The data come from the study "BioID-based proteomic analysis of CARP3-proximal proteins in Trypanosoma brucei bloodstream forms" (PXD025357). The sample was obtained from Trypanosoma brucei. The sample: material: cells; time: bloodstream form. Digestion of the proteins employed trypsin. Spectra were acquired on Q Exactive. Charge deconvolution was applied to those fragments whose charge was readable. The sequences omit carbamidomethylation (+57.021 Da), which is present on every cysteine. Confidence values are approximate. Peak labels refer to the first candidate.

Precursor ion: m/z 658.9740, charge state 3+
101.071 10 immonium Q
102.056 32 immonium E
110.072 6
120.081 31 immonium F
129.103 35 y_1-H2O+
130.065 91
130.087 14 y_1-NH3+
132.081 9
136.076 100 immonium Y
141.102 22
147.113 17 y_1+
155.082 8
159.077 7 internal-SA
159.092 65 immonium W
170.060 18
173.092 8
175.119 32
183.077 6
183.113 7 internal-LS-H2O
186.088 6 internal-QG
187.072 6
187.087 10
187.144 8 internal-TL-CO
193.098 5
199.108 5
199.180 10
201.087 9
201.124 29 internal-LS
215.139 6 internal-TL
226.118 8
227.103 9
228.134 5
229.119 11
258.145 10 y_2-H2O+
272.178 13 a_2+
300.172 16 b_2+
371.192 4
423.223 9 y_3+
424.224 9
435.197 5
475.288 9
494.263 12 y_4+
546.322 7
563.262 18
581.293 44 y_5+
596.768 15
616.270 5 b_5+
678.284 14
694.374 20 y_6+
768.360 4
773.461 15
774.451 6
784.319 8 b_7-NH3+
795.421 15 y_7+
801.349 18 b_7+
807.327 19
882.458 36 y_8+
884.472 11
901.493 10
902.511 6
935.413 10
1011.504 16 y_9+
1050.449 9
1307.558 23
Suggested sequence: LWNSDQGYESTLSAFEK
P(correct): 99%
Other contenders: none close
Modifications: none; Chemical formula: C88H127N21O31; Intensity explained: 55%; Bonds covered: 11 of 16; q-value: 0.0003; Protein's organism: Trypanosoma brucei; Neutral mass: 1973.900 Da; Residues the ladder does not order: L1-W2, N3-D5, Q6-G7, F15-E16